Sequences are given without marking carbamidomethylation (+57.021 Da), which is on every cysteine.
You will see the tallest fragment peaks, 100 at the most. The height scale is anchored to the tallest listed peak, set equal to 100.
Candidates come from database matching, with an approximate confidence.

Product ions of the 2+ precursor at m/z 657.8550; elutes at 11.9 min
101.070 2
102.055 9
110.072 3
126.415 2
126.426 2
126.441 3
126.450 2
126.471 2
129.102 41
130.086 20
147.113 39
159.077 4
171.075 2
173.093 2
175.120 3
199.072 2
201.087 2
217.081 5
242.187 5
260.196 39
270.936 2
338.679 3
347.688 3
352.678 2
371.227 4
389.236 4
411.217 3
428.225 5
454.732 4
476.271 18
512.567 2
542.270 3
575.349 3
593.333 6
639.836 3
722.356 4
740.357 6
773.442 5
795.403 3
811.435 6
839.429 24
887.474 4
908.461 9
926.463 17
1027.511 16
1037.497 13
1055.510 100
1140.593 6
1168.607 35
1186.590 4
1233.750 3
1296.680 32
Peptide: EAARNPTVSELK
Match confidence: 99%
Other possibilities: none
Monoisotopic mass: 1313.6939 Da | Explained intensity: 83% | Species: Sordaria macrospora | Neutral mass: 1313.695 Da
Annotation:
102.06  a1
129.10  y1-H2O
130.09  y1-NH3
147.11  y1
173.09  a2
199.07  int SE-H2O
201.09  b2
217.08  int SE
242.19  y2-H2O
260.20  y2
371.23  y3-H2O
389.24  y3
411.22  b8-H2O++
428.23  b4
454.73  b9-H2O++
476.27  y4
542.27  b5
575.35  y5
593.33  y11++
722.36  b7-H2O
740.36  b7
773.44  y7
839.43  b8
887.47  y8
908.46  b9-H2O
926.46  b9
1027.51  a10
1037.50  b10-H2O
1055.51  b10
1140.59  a11
1168.61  b11

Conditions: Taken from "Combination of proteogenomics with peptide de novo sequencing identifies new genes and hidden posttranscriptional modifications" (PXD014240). The sample was taken from Sordaria macrospora. Recorded for this sample: strain: R19027 (wild type); genotype: wild type; genome: PRJNA391581; material: mycelium; time: 7 days; medium: BMM liquid medium; method: trypsin digestion, pH 8. Cleavage enzyme: trypsin.